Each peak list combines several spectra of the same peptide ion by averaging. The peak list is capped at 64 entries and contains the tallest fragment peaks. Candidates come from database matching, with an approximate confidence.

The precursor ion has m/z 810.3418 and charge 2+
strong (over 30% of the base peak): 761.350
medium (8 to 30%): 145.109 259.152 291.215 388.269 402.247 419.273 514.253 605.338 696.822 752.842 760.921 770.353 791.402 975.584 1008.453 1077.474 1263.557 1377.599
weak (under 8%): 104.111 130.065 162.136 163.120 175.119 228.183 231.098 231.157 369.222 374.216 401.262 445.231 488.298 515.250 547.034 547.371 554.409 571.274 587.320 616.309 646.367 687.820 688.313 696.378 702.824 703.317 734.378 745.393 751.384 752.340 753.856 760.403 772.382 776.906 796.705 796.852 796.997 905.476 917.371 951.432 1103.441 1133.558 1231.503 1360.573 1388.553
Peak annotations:
ion	m/z
y1	291.215
y2	419.273
y4	605.338
y5	734.378
y6	791.402
y7	951.432
y8	1008.453
b1	259.152
b2	445.231
y2-H2O	401.262
y2-NH3	402.247
y4-H2O	587.320
y9-H3PO4	1077.474
y10-H3PO4	1263.557
b3-H3PO4	514.253
b4-H3PO4	571.274
b7-H3PO4	917.371
b9-H3PO4	1103.441
b10-H3PO4	1231.503
a1	231.157
precursor-H3PO4^2	761.350
whole tag	145.109
b3-H3PO4+i	515.250
Ranked matches:
  [iTRAQ4plex]-NWS[Phospho]GC[Carbamidomethyl]GEGEQK[iTRAQ4plex] (prob. 0.99)
PTMs: an iTRAQ 4-plex tag on the N-terminus, phosphorylation on S3, carbamidomethylation on C5 and an iTRAQ 4-plex tag on K11 | Formula: C58[13C]6H99N18[15N]2O25PS | Protein match: Telomerase-binding protein EST1A (Smg6, P61406) | Protein positions: 329-339

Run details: Sample from Mus musculus. The technique used to fragment the peptides was HCD.